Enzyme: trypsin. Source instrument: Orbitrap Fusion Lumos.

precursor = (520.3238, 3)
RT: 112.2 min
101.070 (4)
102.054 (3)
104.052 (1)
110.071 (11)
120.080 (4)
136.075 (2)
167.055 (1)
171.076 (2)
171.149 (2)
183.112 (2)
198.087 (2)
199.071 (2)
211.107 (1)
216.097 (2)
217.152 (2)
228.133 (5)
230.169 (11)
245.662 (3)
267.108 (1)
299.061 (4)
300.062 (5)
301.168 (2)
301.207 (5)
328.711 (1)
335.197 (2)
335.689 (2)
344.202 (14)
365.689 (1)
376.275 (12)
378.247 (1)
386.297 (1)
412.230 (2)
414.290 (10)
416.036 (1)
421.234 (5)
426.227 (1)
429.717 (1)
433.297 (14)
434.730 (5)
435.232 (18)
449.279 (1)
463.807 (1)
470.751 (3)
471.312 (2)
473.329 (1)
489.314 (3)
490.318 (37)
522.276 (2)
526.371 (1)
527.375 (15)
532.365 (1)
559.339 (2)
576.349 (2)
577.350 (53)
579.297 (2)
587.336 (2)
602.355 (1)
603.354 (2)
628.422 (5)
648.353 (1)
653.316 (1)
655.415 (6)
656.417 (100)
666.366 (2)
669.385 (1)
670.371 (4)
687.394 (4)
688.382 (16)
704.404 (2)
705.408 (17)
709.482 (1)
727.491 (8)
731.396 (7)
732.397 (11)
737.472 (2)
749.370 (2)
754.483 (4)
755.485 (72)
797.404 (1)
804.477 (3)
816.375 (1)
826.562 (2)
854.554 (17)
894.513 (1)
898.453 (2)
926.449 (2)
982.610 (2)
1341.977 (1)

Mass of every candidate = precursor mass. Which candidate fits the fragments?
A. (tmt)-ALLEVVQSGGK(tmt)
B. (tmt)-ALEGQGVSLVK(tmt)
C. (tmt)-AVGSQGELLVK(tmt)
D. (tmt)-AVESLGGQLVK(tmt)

(tmt)-ALLEVVQSGGK(tmt) (A). Matched b and y ions stand at 15 for A, 3 for B, 2 for C and 2 for D.

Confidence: 99%
Fragment matches: b_4 at 656.417 | b_5 at 755.485 | y_4 at 577.350 | y_3 at 490.318 | y_5 at 705.408 | b_6 at 854.554 | y_5-NH3 at 688.382 | b_3 at 527.375 | y_5-H2O++ at 344.202 | y_2 at 433.297 | y_1 at 376.275 | cleaved tag at 230.169 | b_2 at 414.290 | a_5 at 727.491 | int. VQ at 228.133 | b_1 at 301.207 | a_4 at 628.422 | Imm-Q at 101.070 | y_5-H2O at 687.394 | y_3++ at 245.662 | y_6 at 804.477 | Imm-E at 102.054 | int. QS-H2O at 198.087 | y_2++ at 217.152 | int. QS at 216.097 | y_4-H2O at 559.339 | a_6 at 826.562 | b_5-H2O at 737.472 | b_7 at 982.610 | a_2 at 386.297